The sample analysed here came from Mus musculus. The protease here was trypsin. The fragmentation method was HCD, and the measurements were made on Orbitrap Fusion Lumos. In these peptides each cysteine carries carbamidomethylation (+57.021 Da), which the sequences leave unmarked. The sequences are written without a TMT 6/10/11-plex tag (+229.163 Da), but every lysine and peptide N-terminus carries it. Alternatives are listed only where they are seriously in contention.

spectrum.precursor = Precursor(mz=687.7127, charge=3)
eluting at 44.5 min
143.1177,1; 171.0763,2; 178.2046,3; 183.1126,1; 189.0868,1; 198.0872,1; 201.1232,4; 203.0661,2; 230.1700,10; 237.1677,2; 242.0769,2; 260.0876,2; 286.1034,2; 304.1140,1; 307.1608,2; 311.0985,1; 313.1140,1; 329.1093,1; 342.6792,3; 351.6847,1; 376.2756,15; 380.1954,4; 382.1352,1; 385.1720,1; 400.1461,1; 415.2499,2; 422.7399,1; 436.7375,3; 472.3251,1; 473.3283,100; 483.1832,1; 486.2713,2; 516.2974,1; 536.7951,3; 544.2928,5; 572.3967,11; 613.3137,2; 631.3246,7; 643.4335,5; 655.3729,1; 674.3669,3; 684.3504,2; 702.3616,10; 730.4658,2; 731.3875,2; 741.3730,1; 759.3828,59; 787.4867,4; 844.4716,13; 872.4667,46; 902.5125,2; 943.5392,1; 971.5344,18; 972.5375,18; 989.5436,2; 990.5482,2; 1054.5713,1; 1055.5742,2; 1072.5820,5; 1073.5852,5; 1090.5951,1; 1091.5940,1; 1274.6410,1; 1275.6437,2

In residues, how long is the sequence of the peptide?
17 residues.

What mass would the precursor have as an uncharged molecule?
2060.116 Da, the result of (m/z minus 1.00728) times 3.

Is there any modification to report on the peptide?
Nope.

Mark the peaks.
376.2756 -> y(1) +K | 473.3283 -> y(2) +P | 237.1677 -> y(2)^2+ | 572.3967 -> y(3) +V | 643.4335 -> y(4) +A | 730.4658 -> y(5) +S | 787.4867 -> y(6) +G | 902.5125 -> y(7) +D | 989.5436 -> y(8) +S | 1090.5951 -> y(9) +T | 415.2499 -> b(2) +GQ | 544.2928 -> b(3) +E | 631.3246 -> b(4) +S | 702.3616 -> b(5) +A | 759.3828 -> b(6) +G | 872.4667 -> b(7) +I | 971.5344 -> b(8) +V | 1072.5820 -> b(9) +T | 1274.6410 -> b(11) +SD | 486.2713 -> y(8)-18^2+ | 536.7951 -> y(9)-18^2+ | 613.3137 -> b(4)-18 | 684.3504 -> b(5)-18 | 741.3730 -> b(6)-18 | 1054.5713 -> b(9)-18 | 516.2974 -> a(3) | 674.3669 -> a(5) | 731.3875 -> a(6) | 844.4716 -> a(7) | 943.5392 -> a(8) | 171.0763 -> int. TS-18 | 183.1126 -> int. VT-18 | 189.0868 -> int. TS | 201.1232 -> int. VT | 203.0661 -> int. SD | 242.0769 -> int. SDG-18 | 260.0876 -> int. SDG | 286.1034 -> int. TSD-18 | 304.1140 -> int. TSD | 230.1700 -> tag ion | 972.5375 -> b(8) iso1 | 1073.5852 -> b(9) iso1 | 1091.5940 -> y(9) iso1 | 1275.6437 -> b(11) iso1

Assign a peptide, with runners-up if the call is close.
  GQESAGIVTSDGSAVPK | 99%

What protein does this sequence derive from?
Amidophosphoribosyltransferase (Ppat, Q8CIH9), residues 44 to 60.